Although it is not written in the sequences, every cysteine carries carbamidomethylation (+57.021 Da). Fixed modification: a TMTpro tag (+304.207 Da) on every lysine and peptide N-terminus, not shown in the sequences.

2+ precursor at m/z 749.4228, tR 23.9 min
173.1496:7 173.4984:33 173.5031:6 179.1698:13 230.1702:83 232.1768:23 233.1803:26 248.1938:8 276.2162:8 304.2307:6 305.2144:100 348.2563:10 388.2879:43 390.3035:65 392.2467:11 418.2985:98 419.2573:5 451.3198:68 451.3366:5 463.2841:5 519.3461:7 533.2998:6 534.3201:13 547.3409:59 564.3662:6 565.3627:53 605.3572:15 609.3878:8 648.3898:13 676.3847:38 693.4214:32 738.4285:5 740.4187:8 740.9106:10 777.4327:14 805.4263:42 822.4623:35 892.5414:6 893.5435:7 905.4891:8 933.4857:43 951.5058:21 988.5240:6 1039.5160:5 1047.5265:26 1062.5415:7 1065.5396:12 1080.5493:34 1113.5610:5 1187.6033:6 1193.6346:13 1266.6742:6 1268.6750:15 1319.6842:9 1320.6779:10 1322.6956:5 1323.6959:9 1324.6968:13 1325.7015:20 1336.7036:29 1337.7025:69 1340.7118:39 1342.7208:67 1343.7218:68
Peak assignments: 451.3198 y1 +K | 565.3627 y2 +N | 693.4214 y3 +Q | 822.4623 y4 +E | 951.5058 y5 +E | 1080.5493 y6 +E | 418.2985 b1 +I | 547.3409 b2 +E | 676.3847 b3 +E | 805.4263 b4 +E | 933.4857 b5 +Q | 1047.5265 b6 +N | 1062.5415 y6-H2O | 390.3035 a1 | 519.3461 a2 | 648.3898 a3 | 777.4327 a4 | 905.4891 a5 | 740.4187 precursor-H2O++ | 740.9106 precursor-NH3++ | 305.2144 cleaved tag
ID: IEEEQNK, probability 99%
Mods: only the fixed ones
Mass error: -1.4 ppm
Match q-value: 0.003
Organism: Rattus norvegicus

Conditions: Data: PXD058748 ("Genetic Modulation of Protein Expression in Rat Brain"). The sample was taken from Rattus norvegicus. Recorded for this sample: material: whole brain. The peptides come from proteins digested with trypsin. Measured on Orbitrap Fusion (HCD).